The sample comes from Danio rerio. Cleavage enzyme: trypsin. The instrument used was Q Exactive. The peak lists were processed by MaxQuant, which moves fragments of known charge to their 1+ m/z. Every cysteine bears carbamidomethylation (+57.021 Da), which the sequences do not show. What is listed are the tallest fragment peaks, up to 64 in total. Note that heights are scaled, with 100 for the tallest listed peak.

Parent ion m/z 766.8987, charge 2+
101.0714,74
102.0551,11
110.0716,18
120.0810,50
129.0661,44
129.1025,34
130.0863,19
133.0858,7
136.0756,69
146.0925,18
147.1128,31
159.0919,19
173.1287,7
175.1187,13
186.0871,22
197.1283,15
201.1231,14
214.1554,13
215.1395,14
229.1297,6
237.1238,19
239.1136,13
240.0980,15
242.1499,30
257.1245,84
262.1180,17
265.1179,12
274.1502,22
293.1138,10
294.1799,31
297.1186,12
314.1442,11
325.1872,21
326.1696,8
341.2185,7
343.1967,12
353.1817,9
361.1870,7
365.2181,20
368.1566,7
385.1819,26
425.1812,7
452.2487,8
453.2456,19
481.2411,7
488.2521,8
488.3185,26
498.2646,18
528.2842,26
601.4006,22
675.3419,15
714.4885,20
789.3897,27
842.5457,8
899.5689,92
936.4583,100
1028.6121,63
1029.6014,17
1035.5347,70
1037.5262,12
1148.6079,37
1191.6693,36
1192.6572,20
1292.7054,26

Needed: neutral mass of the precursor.
Neutral mass = 2 × (m/z − 1.00728) = 1531.783 Da.

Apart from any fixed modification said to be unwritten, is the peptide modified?
No, none to report.

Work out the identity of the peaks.
101.0714 a2, 120.0810 imm F, 129.0661 b2, 129.1025 y1-H2O, 130.0863 y1-NH3, 136.0756 imm Y, 147.1128 y1, 186.0871 internal GQ, 214.1554 internal QL-CO, 229.1297 a3, 239.1136 b3-H2O, 240.0980 b3-NH3, 242.1499 internal QL, 257.1245 b3, 262.1180 internal FN, 294.1799 y2, 314.1442 internal GQQ, 341.2185 internal QLV, 361.1870 internal VFN, 365.2181 y3, 368.1566 b4-NH3, 385.1819 b4, 425.1812 internal NFY, 481.2411 b5-NH3, 498.2646 b5, 528.2842 y4, 675.3419 y5, 789.3897 y6, 936.4583 y7, 1035.5347 y8, 1148.6079 y9

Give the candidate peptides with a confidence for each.
AGQQLVFNFYAFK
Posterior probability: 99%

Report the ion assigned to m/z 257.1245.
The signal at m/z 257.1245 corresponds to b3, namely the first 3 residues (AGQ), charge 1+.

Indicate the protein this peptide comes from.
Ankyrin-3 isoform X1 (ank3b, A0AC58GX00), residues 1396 to 1408.

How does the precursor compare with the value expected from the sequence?
The m/z calculates to 766.8985, so the error is +0.3 ppm.